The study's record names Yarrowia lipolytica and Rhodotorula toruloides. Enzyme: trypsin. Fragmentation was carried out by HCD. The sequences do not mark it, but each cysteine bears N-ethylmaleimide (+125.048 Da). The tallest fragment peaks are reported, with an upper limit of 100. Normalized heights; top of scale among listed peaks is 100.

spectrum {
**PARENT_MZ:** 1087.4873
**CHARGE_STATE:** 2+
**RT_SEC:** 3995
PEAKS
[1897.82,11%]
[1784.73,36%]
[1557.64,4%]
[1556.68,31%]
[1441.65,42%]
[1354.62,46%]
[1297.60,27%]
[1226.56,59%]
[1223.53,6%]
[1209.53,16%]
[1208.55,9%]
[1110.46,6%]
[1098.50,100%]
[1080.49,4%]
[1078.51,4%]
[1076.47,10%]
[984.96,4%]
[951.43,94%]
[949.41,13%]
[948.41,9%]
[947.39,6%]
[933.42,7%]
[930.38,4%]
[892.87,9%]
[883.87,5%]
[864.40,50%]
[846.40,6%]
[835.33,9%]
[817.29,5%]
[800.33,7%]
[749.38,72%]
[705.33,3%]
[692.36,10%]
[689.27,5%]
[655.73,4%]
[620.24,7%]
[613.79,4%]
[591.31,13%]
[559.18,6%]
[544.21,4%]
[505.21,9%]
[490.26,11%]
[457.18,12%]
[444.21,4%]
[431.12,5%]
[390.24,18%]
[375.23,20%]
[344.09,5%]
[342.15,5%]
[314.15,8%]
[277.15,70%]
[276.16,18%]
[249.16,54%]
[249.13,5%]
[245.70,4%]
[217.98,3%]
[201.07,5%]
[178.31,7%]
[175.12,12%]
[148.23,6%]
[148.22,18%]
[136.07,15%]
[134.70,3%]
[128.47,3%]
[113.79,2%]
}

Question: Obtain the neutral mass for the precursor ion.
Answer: The expression (m/z − 1.00728) × 2 evaluates to 2172.960 Da.

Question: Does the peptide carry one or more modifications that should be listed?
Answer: No, none to report.

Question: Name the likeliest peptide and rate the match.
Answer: IYLCDSGAQFSDGTTDVTR, probability 0.99

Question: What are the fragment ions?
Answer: 136.07 -> imm. Y, 175.12 -> y1, 249.16 -> a2, 276.16 -> y2, 277.15 -> b2, 314.15 -> internal LC-CO, 342.15 -> internal LC, 344.09 -> internal CD, 375.23 -> y3, 390.24 -> b3, 431.12 -> internal CDS, 457.18 -> internal LCD, 490.26 -> y4, 505.21 -> internal YLC, 544.21 -> internal LCDS, 591.31 -> y5, 613.79 -> y11 2+, 620.24 -> internal YLCD, 692.36 -> y6, 749.38 -> y7, 846.40 -> y8-H2O, 864.40 -> y8, 883.87 -> y16-H2O 2+, 892.87 -> y16 2+, 933.42 -> y9-H2O, 948.41 -> b8, 949.41 -> y17 2+, 951.43 -> y9, 1076.47 -> b9, 1080.49 -> y10-H2O, 1098.50 -> y10, 1208.55 -> y11-H2O, 1209.53 -> y11-NH3, 1223.53 -> b10, 1226.56 -> y11, 1297.60 -> y12, 1354.62 -> y13, 1441.65 -> y14, 1556.68 -> y15, 1784.73 -> y16, 1897.82 -> y17

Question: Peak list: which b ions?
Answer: b2, b3, b8, b9 and b10.